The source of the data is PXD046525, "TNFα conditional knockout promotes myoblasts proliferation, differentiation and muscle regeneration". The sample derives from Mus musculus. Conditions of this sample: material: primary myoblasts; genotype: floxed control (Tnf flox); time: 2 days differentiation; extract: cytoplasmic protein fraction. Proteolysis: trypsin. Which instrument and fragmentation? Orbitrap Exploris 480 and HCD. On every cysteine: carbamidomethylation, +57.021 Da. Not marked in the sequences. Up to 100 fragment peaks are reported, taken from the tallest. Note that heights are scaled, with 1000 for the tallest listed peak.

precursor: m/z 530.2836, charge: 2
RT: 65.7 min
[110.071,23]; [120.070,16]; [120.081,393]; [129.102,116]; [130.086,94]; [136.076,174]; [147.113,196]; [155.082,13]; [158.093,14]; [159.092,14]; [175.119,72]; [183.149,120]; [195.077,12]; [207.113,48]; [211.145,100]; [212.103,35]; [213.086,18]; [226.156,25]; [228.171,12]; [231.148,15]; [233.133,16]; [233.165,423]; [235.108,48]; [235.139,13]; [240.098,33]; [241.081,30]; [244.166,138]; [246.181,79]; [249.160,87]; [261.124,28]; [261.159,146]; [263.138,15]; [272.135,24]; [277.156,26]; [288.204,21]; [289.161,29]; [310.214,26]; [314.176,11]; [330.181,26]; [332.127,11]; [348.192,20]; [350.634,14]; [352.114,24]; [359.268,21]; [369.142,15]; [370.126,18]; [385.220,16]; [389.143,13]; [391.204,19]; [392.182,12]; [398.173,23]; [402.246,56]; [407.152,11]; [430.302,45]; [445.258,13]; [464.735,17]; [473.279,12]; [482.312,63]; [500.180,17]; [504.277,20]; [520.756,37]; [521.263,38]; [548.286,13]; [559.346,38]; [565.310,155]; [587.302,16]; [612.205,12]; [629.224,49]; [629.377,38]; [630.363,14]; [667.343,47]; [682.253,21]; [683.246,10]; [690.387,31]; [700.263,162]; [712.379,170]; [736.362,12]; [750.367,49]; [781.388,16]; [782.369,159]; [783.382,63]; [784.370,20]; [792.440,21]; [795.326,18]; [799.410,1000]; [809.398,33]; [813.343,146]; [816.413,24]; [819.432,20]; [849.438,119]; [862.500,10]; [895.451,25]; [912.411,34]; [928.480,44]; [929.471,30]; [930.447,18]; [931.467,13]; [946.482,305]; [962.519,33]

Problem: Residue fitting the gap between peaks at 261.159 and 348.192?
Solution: The gap comes to 87.033. The residue that fits is serine (S), residue mass 87.032.

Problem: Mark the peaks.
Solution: y1 = 175.119 | y2 = 289.161 | y3 = 402.246 | y4 = 565.310 | y5 = 712.379 | y6 = 799.410 | y7 = 946.482 | b2 = 261.159 | b3 = 348.192 | y1-17 = 158.093 | y2-17 = 272.135 | y3-17 = 385.220 | y4-17 = 548.286 | y6-18^2 = 391.204 | y7-18^2 = 464.735 | b3-18 = 330.181 | a2 = 233.165 | int FS-28 = 207.113 | int FS = 235.108 | int YL-28 = 249.160 | int YL = 277.156 | int SFY = 398.173 | imm F = 120.081 | imm Y = 136.076

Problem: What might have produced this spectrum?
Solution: IFSFYLNR, probability 99%

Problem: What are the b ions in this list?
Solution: b2 and b3.